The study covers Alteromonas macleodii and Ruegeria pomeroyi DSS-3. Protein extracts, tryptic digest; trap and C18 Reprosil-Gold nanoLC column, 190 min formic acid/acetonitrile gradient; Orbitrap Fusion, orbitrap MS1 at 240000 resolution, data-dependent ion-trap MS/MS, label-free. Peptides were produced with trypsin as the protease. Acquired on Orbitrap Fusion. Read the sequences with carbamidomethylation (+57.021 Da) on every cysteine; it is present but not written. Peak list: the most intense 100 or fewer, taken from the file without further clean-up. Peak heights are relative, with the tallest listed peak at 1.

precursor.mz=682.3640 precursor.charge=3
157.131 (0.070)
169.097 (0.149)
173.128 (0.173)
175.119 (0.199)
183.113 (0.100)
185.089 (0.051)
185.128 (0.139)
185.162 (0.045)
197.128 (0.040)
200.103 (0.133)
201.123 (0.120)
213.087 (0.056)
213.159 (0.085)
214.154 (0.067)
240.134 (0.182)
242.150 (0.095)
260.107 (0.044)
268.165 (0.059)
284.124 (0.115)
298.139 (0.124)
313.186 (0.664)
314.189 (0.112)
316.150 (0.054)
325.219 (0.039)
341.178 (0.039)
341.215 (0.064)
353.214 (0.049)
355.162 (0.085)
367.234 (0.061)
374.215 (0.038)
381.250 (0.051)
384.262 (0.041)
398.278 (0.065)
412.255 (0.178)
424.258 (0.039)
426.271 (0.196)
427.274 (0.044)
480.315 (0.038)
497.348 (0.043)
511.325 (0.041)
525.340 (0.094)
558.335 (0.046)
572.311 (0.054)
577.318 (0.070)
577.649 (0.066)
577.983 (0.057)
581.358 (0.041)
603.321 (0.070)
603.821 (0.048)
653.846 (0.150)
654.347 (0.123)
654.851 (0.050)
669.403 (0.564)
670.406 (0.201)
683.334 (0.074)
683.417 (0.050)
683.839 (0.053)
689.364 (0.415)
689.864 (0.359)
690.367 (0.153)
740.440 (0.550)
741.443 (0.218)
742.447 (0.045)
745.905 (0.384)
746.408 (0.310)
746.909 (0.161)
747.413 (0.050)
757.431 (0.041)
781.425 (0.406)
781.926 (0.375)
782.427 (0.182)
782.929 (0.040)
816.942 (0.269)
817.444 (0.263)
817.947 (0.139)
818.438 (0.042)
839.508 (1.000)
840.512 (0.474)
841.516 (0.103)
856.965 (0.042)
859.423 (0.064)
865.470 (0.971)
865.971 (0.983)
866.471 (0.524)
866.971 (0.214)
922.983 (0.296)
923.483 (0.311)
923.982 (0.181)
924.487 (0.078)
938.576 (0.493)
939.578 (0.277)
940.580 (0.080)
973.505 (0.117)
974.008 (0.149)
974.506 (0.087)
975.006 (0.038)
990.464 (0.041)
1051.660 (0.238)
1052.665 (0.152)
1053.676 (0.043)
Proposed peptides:
1. VTDPAALATYREQAGAALAR (prob. 99%)
Modifications: none; Calculated mass: 2044.0702 Da; Mass error: +0.0 ppm; Share of listed intensity explained: 60%; Cleavages seen: 12 of 19; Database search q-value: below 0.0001; Source protein: DUF1330 domain-containing protein (SPO3302, Q5LNB0); Position in protein: 39-58
Assigned peaks:
ion	m/z
y17^2 iso1	865.971
y17^2	865.470
internal GAAL	313.186
y17^2 iso2	866.471
y13^2	689.364
y15^2	781.425
y14^2	745.905
y15^2 iso1	781.926
y13^2 iso1	689.864
y18^2 iso1	923.483
y14^2 iso1	746.408
y18^2	922.983
y16^2	816.942
y16^2 iso1	817.444
y17^2 iso3	866.971
y1	175.119
y15^2 iso2	782.427
internal PAA	240.134
y18^2 iso2	923.982
a2	173.128
y14^2 iso2	746.909
y13^2 iso2	690.367
y12^2	653.846
y19^2 iso1	974.008
y16^2 iso2	817.947
internal AGA	200.103
b3-H2O	298.139
y12^2 iso1	654.347
b2	201.123
y19^2	973.505
internal DPA	284.124
internal GAAL iso1	314.189
b2-H2O	183.113
y19^2 iso2	974.506
internal DPAA	355.162
y18^2 iso3	924.487
y11^2	603.321
y17^3	577.318
y17^3 iso1	577.649
y17^3 iso2	577.983
b3	316.150
y12^2 iso2	654.851
y14^2 iso3	747.413
y11^2 iso1	603.821
y6	558.335
y8	757.431
y15^2 iso3	782.929
internal PAALA	424.258
y19^2 iso3	975.006